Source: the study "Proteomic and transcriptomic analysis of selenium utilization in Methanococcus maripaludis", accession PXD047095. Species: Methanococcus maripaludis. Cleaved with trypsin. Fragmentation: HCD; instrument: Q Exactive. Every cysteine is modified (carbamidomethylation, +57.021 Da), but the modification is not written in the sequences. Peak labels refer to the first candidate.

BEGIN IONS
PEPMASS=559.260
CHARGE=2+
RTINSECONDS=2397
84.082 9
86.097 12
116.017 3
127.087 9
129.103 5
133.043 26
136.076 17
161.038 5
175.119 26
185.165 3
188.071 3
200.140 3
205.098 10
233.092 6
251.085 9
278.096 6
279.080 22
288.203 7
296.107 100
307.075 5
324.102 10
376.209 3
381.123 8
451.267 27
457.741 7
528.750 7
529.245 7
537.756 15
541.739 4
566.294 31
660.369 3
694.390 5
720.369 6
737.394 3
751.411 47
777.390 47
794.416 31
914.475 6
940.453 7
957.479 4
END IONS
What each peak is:
mz,ion
175.12,y1
288.20,y2
451.27,y3
566.29,y4
737.39,y5
794.42,y6
957.48,y7
324.10,b2
381.12,b3
720.37,y5-NH3
777.39,y6-NH3
940.45,y7-NH3
133.04,a1
296.11,a2
86.10,L/I immonium
136.08,Y immonium
Interpretation: CYGK(carb)DYIR (confidence 90%)
Intensity explained: 64%
Bonds covered: 7 of 7
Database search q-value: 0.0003
Protein match: Glyceraldehyde-3-phosphate dehydrogenase (gap, Q6M0E6)
Position in protein: 130-137
Species: Methanococcus maripaludis
Measured neutral mass: 1116.505 Da
Order not fixed by the main ion series: none